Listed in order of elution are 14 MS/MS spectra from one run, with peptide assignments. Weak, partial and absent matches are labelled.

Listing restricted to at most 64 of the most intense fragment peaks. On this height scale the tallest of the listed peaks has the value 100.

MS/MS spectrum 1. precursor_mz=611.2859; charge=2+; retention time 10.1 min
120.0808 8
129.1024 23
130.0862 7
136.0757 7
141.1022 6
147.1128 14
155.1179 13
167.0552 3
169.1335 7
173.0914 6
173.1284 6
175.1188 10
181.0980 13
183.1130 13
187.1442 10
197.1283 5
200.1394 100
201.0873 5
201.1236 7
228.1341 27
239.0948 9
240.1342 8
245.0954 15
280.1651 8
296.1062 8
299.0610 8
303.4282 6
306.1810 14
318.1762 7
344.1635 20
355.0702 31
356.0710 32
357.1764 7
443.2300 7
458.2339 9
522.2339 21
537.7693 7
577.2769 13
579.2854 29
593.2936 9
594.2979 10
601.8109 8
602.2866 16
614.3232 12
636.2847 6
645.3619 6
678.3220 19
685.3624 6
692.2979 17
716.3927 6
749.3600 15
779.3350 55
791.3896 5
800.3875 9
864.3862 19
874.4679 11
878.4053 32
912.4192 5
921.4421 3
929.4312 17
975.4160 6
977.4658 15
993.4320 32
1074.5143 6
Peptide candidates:
1. NIEDAGVGM(+15.99)NGK as its M+1 isotope	0.99
Modifications: oxidation on M9
Matched intensity: 39%
Bond coverage: 7 of 11
Measured neutral mass: 1220.557 Da (M+1 peak)
Order taken from the database: N1-I2, G6-V7, G8-M9, N10-G11
Peak labels: 147.1128: y1+, 318.1762: y3+, 522.2339: y5+, 678.3220: y7+, 749.3600: y8+, 864.3862: y9+, 993.4320: y10+, 228.1341: b2+, 357.1764: b3+, 129.1024: y1-H2O+, 130.0862: y1-NH3+, 458.2339: y5-CH4SO+, 614.3232: y7-CH4SO+, 685.3624: y8-CH4SO+, 800.3875: y9-CH4SO+, 929.4312: y10-CH4SO+, 975.4160: y10-H2O+, 200.1394: a2+

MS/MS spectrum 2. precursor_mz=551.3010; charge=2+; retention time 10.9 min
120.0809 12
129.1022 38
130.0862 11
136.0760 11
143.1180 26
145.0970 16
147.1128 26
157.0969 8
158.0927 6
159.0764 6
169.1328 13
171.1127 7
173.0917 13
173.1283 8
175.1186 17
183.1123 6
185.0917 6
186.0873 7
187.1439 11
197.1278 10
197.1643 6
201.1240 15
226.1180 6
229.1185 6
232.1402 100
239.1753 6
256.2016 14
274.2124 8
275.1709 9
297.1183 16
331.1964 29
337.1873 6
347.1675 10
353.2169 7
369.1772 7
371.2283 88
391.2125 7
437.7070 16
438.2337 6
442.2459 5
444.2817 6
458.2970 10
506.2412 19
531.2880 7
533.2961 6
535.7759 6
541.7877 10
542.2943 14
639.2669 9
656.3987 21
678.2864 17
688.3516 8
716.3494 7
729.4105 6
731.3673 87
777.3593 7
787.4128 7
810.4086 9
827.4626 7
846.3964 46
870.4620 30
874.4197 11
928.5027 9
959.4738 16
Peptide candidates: unidentified
Measured neutral mass: 1100.587 Da

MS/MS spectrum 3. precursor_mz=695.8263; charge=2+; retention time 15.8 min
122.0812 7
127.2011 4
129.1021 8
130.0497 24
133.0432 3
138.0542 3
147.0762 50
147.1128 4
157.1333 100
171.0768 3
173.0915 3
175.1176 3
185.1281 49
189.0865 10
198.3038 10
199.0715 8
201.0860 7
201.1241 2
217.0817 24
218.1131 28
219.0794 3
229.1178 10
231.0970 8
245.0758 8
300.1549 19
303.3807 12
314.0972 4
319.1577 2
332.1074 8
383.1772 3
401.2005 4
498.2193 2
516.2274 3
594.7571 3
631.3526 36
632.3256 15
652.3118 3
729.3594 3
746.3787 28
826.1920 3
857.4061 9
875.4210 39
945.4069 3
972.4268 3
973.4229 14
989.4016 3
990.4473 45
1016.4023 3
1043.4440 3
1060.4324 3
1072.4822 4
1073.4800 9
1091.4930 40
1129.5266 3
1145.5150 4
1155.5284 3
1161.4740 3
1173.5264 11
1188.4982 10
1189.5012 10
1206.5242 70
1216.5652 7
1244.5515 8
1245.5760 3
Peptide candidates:
1. ALDTDEDGRVTAQ	0.99
Modifications: none
Matched intensity: 84%
Bond coverage: 10 of 12
Measured neutral mass: 1389.638 Da
Specificity: one end was not made by the enzyme
Order taken from the database: A1-L2, G8-R9
Peak labels: 147.0762: y1+, 218.1131: y2+, 319.1577: y3+, 631.3526: y6+, 746.3787: y7+, 875.4210: y8+, 990.4473: y9+, 1091.4930: y10+, 1206.5242: y11+, 185.1281: b2+, 300.1549: b3+, 401.2005: b4+, 516.2274: b5+, 973.4229: b9+, 1072.4822: b10+, 1173.5264: b11+, 130.0497: y1-NH3+, 201.0860: y2-NH3+, 729.3594: y7-NH3+, 857.4061: y8-H2O+, 972.4268: y9-H2O+, 1073.4800: y10-H2O+, 1188.4982: y11-H2O+, 1189.5012: y11-NH3+, 594.7571: y11-H2O++, 498.2193: b5-H2O+, 1155.5284: b11-H2O+, 157.1333: a2+, 173.0915: int. TA, 189.0865: int. DT-CO, 199.0715: int. DT-H2O, 201.1241: int. VT, 217.0817: int. DT, 229.1178: int. LD, 245.0758: int. DE, 314.0972: int. DTD-H2O, 332.1074: int. DTD

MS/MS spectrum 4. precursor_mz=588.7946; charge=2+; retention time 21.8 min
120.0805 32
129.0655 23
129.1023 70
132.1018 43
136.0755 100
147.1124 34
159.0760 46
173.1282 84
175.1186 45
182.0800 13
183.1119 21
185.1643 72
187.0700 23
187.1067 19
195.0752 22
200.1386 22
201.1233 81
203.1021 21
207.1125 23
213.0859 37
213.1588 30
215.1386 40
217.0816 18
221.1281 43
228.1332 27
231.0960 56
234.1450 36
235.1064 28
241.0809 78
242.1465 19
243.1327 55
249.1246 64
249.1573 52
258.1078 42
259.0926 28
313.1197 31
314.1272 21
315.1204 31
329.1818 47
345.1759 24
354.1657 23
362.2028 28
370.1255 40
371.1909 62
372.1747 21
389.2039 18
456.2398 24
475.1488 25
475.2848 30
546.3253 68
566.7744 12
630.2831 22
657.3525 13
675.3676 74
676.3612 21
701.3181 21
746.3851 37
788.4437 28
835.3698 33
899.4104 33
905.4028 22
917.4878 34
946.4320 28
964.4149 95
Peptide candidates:
1. EEELEALQSK as its M+1 isotope	0.99
Modifications: none
Matched intensity: 30%
Bond coverage: 8 of 9
From protein: Coiled-coil domain-containing protein 22-like (AWC38_SpisGene14740, A0A2B4RVC8)
Location: 395-404
Measured neutral mass: 1175.575 Da (M+1 peak)
Order taken from the database: none
Peak labels: 147.1124: y1+, 234.1450: y2+, 362.2028: y3+, 475.2848: y4+, 546.3253: y5+, 675.3676: y6+, 788.4437: y7+, 917.4878: y8+, 259.0926: b2+, 129.1023: y1-H2O+, 345.1759: y3-NH3+, 657.3525: y6-H2O+, 329.1818: y6-H2O++, 241.0809: b2-H2O+, 370.1255: b3-H2O+, 231.0960: a2+, 354.1657: int. EEL-H2O, 372.1747: int. EEL

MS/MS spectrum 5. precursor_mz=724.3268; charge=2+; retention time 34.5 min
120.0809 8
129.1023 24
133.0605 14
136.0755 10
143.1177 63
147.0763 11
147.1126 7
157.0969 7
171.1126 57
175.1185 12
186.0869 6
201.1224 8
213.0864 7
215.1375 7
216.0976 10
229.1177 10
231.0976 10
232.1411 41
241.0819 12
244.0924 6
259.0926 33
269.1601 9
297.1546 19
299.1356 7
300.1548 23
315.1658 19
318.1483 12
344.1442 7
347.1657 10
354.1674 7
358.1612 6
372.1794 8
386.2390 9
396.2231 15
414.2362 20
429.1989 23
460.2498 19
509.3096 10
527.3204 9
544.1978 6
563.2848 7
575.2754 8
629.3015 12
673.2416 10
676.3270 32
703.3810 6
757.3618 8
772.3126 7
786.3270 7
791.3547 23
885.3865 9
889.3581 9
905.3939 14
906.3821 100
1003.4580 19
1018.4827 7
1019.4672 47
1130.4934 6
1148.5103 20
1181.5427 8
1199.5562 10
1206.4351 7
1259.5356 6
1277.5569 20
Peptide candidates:
1. AVEELN(+0.98)DTDLDGR	0.99
Modifications: deamidation on N6
Matched intensity: 62%
Bond coverage: 11 of 12
Measured neutral mass: 1446.639 Da
Order taken from the database: A1-V2
Peak labels: 175.1185: y1+, 232.1411: y2+, 347.1657: y3+, 460.2498: y4+, 575.2754: y5+, 676.3270: y6+, 791.3547: y7+, 906.3821: y8+, 1019.4672: y9+, 1148.5103: y10+, 1277.5569: y11+, 171.1126: b2+, 300.1548: b3+, 429.1989: b4+, 889.3581: y8-NH3+, 1130.4934: y10-H2O+, 1259.5356: y11-H2O+, 143.1177: a2+, 201.1224: int. VE-CO, 229.1177: int. VE, 231.0976: int. EE-CO, 241.0819: int. EE-H2O, 259.0926: int. EE, 344.1442: int. LN(+0.98)D, 354.1674: int. EEL-H2O, 358.1612: int. VEE, 372.1794: int. EEL

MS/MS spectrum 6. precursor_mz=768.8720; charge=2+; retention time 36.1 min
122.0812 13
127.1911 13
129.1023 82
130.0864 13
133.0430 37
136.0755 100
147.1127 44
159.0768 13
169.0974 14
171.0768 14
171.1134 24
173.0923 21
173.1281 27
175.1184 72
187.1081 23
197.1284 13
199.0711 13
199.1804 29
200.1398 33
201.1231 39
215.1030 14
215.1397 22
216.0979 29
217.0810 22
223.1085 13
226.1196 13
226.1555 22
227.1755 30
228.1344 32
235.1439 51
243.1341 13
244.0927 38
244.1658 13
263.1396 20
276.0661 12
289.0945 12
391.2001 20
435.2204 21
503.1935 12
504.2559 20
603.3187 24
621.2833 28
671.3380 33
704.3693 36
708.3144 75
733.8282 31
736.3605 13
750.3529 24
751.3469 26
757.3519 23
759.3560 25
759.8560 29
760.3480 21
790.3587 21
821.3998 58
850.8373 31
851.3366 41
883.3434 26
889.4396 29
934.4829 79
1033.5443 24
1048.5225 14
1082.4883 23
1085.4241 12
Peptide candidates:
1. VDQC(+57.02)VLISGESGSGK as its M+1 isotope	0.99
Modifications: carbamidomethylation on C4
Matched intensity: 30%
Bond coverage: 8 of 14
From protein: Unconventional myosin-Ic (MYO1C, A0A2B4SUZ0)
Location: 97-111
Measured neutral mass: 1535.729 Da (M+1 peak)
Order taken from the database: V1-D2, Q3-C4, G9-E10, S11-G14
Peak labels: 147.1127: y1+, 435.2204: y5+, 621.2833: y7+, 708.3144: y8+, 821.3998: y9+, 934.4829: y10+, 1033.5443: y11+, 215.1030: b2+, 503.1935: b4+, 129.1023: y1-H2O+, 130.0864: y1-NH3+, 187.1081: a2+, 759.8560: parent-NH3++, 133.0430: immonium C(cam)

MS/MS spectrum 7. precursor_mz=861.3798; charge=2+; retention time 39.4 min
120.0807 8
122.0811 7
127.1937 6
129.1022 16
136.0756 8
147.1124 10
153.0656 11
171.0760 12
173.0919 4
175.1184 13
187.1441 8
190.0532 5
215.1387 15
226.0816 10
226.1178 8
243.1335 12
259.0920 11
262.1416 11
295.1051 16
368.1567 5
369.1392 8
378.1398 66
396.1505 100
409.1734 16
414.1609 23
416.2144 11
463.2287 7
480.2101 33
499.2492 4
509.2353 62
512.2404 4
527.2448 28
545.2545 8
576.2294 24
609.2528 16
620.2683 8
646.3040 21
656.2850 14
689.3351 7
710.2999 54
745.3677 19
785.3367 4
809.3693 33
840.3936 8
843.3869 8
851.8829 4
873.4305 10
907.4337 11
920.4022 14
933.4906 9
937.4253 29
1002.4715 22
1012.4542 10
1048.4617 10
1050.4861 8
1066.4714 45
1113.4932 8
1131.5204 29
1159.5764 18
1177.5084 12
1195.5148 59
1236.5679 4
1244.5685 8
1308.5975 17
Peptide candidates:
1. AN(-17.03)GSTLEEQVTEAM(+15.99)DK	0.70
2. another sequence or form	0.30
Measured neutral mass: 1720.745 Da
Peak labels: 147.1124: y1+, 262.1416: y2+, 409.1734: y3+, 480.2101: y4+, 609.2528: y5+, 710.2999: y6+, 809.3693: y7+, 937.4253: y8+, 1066.4714: y9+, 1195.5148: y10+, 1308.5975: y11+, 226.0816: b3+, 414.1609: b5+, 527.2448: b6+, 656.2850: b7+, 785.3367: b8+, 1012.4542: b10+, 1113.4932: b11+, 129.1022: y1-H2O+, 416.2144: y4-CH4SO+, 545.2545: y5-CH4SO+, 646.3040: y6-CH4SO+, 745.3677: y7-CH4SO+, 873.4305: y8-CH4SO+, 920.4022: y8-NH3+, 1002.4715: y9-CH4SO+, 1048.4617: y9-H2O+, 1131.5204: y10-CH4SO+, 1177.5084: y10-H2O+, 295.1051: b4-H2O+, 396.1505: b5-H2O+, 509.2353: b6-H2O+, 499.2492: a6+, 187.1441: int. TL-CO, 215.1387: int. TL, 243.1335: int. LE, 259.0920: int. EE

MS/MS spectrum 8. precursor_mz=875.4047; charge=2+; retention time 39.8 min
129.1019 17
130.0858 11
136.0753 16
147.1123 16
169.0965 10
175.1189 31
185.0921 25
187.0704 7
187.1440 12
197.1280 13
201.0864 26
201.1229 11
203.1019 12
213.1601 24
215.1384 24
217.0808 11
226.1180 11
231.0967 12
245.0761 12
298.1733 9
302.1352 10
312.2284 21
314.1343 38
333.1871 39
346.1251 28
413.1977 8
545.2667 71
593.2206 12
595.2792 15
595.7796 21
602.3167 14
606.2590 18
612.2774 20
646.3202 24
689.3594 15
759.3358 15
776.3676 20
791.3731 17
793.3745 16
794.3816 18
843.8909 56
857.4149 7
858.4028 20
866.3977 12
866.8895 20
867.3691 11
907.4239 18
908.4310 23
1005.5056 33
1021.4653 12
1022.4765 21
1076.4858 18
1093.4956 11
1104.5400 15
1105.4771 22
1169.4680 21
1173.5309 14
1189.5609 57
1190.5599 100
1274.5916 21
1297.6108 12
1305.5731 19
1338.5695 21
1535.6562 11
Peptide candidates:
1. ITTEDPAN(+0.98)NFTPDTGR	0.55
2. another sequence or form	0.45
Measured neutral mass: 1748.795 Da
Peak labels: 175.1189: y1+, 333.1871: y3+, 545.2667: y5+, 646.3202: y6+, 793.3745: y7+, 907.4239: y8+, 1093.4956: y10+, 1190.5599: y11+, 595.7796: y11++, 1305.5731: y12+, 1535.6562: y14+, 215.1384: b2+, 776.3676: y7-NH3+, 1173.5309: y11-NH3+, 759.3358: y14-H2O++, 197.1280: b2-H2O+, 298.1733: b3-H2O+, 187.1440: a2+, 866.3977: parent-H2O++, 866.8895: parent-NH3++, 314.1343: int. TPD, 346.1251: int. TED

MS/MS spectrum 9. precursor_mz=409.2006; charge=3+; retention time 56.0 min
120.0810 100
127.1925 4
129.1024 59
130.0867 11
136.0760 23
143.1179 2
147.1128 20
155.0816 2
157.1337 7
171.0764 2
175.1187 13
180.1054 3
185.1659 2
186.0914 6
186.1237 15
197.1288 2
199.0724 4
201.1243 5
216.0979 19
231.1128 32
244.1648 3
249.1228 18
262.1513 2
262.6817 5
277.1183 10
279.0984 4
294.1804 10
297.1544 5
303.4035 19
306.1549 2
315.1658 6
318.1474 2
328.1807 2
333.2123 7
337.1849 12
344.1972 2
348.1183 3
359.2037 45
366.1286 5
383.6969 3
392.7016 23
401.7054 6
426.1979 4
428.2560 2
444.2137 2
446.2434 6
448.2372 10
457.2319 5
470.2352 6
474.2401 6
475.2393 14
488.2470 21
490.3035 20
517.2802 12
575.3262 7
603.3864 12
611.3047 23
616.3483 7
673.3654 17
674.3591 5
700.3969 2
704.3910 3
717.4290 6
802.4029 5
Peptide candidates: unknown
Measured neutral mass: 1224.580 Da

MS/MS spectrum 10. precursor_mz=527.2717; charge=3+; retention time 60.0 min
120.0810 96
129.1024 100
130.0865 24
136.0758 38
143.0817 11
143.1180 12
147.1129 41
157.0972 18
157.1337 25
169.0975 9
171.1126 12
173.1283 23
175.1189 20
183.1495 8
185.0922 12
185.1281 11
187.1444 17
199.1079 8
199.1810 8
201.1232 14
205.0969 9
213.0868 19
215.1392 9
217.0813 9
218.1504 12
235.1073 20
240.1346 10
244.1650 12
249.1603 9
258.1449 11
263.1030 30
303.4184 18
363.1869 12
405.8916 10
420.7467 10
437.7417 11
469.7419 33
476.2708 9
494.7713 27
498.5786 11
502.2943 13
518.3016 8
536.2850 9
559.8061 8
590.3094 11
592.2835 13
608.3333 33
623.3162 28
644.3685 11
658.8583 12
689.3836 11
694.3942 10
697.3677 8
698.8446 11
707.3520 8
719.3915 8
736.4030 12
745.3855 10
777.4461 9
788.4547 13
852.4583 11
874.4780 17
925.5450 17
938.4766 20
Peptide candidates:
1. FDTPDSKVNVLSEK as its M+1 isotope	0.99
Modifications: none
Matched intensity: 40%
Bond coverage: 9 of 13
From protein: Trifunctional enzyme subunit alpha, mitochondrial (HADHA, A0A2B4SHH5)
Location: 45-58
Measured neutral mass: 1578.793 Da (M+1 peak)
Order taken from the database: F1-D2, S6-K7, N9-V10, S12-E13
Peak labels: 147.1129: y1+, 363.1869: y3+, 476.2708: y4+, 689.3836: y6+, 788.4547: y7+, 502.2943: y9++, 559.8061: y10++, 608.3333: y11++, 405.8916: y11+++, 658.8583: y12++, 263.1030: b2+, 129.1024: y1-H2O+, 130.0865: y1-NH3+, 258.1449: y2-H2O+, 235.1073: a2+, 120.0810: immonium F

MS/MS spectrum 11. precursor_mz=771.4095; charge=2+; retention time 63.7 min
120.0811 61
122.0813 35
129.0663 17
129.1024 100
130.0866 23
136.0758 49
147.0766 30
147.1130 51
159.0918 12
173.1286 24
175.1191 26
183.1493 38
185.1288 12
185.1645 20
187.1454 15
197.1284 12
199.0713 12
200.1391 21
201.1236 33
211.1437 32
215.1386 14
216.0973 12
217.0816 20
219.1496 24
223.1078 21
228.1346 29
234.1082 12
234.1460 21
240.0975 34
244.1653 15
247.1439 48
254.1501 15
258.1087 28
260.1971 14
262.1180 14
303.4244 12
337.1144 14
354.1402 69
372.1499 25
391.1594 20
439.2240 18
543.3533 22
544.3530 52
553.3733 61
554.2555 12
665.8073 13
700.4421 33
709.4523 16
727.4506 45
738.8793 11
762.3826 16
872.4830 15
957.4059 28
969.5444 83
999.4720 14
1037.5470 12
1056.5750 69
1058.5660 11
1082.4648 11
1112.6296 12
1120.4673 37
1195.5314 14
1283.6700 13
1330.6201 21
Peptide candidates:
1. EQNISPGDFPPVLK as its M+1 isotope	0.99
Modifications: none
Matched intensity: 40%
Bond coverage: 9 of 13
From protein: EH domain-containing protein 1 (EHD1, A0A2B4RZW1)
Location: 344-357
Measured neutral mass: 1540.804 Da (M+1 peak)
Order taken from the database: E1-Q2, G7-D8, P10-V12
Peak labels: 147.1130: y1+, 260.1971: y2+, 553.3733: y5+, 700.4421: y6+, 872.4830: y8+, 969.5444: y9+, 1056.5750: y10+, 258.1087: b2+, 372.1499: b3+, 129.1024: y1-H2O+, 130.0866: y1-NH3+, 240.0975: b2-H2O+, 354.1402: b3-H2O+, 554.2555: b5-H2O+, 762.3826: parent-NH3++, 120.0811: immonium F

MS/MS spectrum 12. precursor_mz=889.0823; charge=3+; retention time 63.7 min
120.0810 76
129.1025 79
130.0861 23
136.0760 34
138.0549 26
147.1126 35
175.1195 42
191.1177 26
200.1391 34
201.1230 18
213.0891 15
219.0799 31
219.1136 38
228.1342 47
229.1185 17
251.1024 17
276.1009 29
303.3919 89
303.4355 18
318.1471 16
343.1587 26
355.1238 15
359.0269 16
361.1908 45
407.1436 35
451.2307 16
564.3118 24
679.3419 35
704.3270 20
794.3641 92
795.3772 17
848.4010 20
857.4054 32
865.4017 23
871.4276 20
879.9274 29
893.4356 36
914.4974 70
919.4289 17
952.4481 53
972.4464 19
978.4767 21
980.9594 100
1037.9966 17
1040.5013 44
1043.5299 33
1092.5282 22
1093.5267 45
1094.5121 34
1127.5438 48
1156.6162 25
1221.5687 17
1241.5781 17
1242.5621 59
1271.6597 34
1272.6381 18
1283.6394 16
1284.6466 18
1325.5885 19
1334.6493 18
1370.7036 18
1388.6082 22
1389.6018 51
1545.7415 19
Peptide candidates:
1. FAEENLGPTC(+57.02)GPANLDLC(+57.02)SDEVKK as its M+1 isotope	0.90
Modifications: carbamidomethylation on C10 and carbamidomethylation on C18
Matched intensity: 31%
Bond coverage: 9 of 23
Measured neutral mass: 2664.225 Da (M+1 peak)
Order taken from the database: F1-A2, N5-L6, P8-C10, G11-L15, C18-K23
Peak labels: 147.1126: y1+, 865.4017: y7+, 978.4767: y8+, 1093.5267: y9+, 1545.7415: y14+, 952.4481: y17++, 980.9594: y18++, 1094.5121: y20++, 219.1136: b2+, 704.3270: b6+, 129.1025: y1-H2O+, 130.0861: y1-NH3+, 972.4464: y18-NH3++, 191.1177: a2+, 343.1587: int. NLD, 120.0810: immonium F

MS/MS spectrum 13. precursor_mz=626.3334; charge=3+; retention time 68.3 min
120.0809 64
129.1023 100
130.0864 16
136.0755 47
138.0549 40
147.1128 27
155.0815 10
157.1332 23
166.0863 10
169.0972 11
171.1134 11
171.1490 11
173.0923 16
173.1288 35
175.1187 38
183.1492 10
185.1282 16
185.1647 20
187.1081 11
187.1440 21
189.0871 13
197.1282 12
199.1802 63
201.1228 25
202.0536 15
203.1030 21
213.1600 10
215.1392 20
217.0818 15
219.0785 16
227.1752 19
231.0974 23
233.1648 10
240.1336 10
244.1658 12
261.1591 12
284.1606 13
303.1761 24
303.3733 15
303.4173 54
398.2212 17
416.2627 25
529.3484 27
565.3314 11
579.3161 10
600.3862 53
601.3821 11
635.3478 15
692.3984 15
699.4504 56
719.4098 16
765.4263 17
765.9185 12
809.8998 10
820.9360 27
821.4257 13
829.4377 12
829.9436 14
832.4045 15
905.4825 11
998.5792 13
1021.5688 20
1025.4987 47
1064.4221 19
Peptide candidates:
1. AM(+15.99)QGSGSDKDAIVAILGAR as its M+1 isotope	0.90
Modifications: oxidation on M2
Matched intensity: 24%
Bond coverage: 9 of 18
Measured neutral mass: 1875.978 Da (M+1 peak)
Order taken from the database: A1-M2, G4-A11, G17-A18
Peak labels: 175.1187: y1+, 303.1761: y3+, 416.2627: y4+, 529.3484: y5+, 600.3862: y6+, 699.4504: y7+, 765.4263: y16++, 829.4377: y17++, 219.0785: b2+, 1064.4221: b11+, 820.9360: y17-NH3++, 155.0815: b2-CH4SO+, 829.9436: y17++ isotope

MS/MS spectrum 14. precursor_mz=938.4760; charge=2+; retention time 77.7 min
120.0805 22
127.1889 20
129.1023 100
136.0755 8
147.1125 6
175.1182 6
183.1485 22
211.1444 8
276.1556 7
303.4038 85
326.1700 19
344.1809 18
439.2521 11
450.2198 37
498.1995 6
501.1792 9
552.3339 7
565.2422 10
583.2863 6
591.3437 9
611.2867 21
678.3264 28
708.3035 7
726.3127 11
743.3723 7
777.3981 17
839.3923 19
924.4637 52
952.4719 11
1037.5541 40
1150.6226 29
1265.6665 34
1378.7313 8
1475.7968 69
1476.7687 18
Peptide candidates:
1. C(+39.99)EKPLDIIFVLDSSEK	0.70
2. another sequence or form	0.30
Measured neutral mass: 1874.937 Da
Peak labels: 147.1125: y1+, 276.1556: y2+, 450.2198: y4+, 565.2422: y5+, 678.3264: y6+, 777.3981: y7+, 924.4637: y8+, 1037.5541: y9+, 1150.6226: y10+, 1265.6665: y11+, 1378.7313: y12+, 1475.7968: y13+, 498.1995: b4+, 611.2867: b5+, 726.3127: b6+, 839.3923: b7+, 952.4719: b8+, 129.1023: y1-H2O+, 708.3035: b6-H2O+, 583.2863: a5+, 183.1485: int. PL-CO, 211.1444: int. PL, 326.1700: int. PLD, 439.2521: int. PLDI, 552.3339: int. PLDII, 120.0805: immonium F

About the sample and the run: The proteins underwent trypsin digestion. Spectra were acquired by HCD fragmentation.